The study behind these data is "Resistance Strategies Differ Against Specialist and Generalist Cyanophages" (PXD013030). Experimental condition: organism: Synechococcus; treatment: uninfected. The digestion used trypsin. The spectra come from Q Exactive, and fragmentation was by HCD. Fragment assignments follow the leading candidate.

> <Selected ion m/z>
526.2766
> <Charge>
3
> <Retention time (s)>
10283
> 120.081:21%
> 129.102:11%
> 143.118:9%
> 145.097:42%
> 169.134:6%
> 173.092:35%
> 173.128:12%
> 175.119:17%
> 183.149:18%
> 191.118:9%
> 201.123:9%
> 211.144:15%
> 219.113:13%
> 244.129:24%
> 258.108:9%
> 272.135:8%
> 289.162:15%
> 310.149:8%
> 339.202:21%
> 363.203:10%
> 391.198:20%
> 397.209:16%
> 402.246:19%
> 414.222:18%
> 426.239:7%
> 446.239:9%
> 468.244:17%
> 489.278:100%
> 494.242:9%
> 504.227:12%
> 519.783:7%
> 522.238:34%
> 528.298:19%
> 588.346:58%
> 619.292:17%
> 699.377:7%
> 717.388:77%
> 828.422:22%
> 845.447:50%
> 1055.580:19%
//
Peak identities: y_1 +R at 175.119, y_2 +N at 289.162, y_3 +I at 402.246, y_4 +S at 489.278, y_5 +V at 588.346, y_6 +E at 717.388, y_7 +Q at 845.447, y_9 +PL at 1055.580, y_9(2+) at 528.298, b_2 +TA at 173.092, b_3 +A at 244.129, b_4 +F at 391.198, b_5 +M at 522.238, b_6 +P at 619.292, y_2-NH3 at 272.135, y_6-H2O at 699.377, y_7-NH3 at 828.422, y_7-H2O(2+) at 414.222, y_9-NH3(2+) at 519.783, b_5-H2O at 504.227, a_2 at 145.097, a_4 at 363.203, a_5 at 494.242, internal SI-CO at 173.128, internal PL-CO at 183.149, internal AF-CO at 191.118, internal SI at 201.123, internal PL at 211.144, internal AF at 219.113, internal QE at 258.108, internal PLQ at 339.202, internal PLQE at 468.244, imm(F) at 120.081
Top hit: TAAFMPLQEVSINR, 0.99
Modified residues: none
Elemental formula: C69H113N19O21S
Intensity explained: 92%
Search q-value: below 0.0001
Precursor neutral mass: 1575.808 Da
Residues whose order the peaks leave open: T1-A2